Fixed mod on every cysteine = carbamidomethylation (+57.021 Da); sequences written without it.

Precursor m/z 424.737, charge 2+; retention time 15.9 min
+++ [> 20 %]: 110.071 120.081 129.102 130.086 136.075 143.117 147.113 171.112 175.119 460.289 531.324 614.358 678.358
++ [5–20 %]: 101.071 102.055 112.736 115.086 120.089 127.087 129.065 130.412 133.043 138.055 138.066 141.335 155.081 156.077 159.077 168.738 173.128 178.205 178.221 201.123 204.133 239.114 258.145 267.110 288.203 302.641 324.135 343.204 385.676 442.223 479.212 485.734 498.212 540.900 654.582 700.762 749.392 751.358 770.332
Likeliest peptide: VAM(+15.99)AATLR
Conf.: fairly high, 85%
Alternatives: VAM(+15.99)DKLR - very low, 10%
The fragments do not clearly separate these candidates.
Mods: oxidation on M3; Molecular formula: C35H65N11O11S; Monoisotopic mass: 847.4586 Da; Explained intensity: 29%; Cleavages seen: 6 of 7; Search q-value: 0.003; Precursor neutral mass: 847.459 Da; Order not shown by the fragments: A5-T6
Ions assigned for the leading candidate:
175.119 → y1+
288.203 → y2+
460.289 → y4+
531.324 → y5+
678.358 → y6+
749.392 → y7+
171.112 → b2+
614.358 → y6-CH4SO+
143.117 → a2+

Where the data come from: Sample details: run type: standard; material: synthetic tryptic peptide pool. Note that the data were acquired on Orbitrap Fusion ETD with HCD fragmentation. The sample consists of synthetic peptides.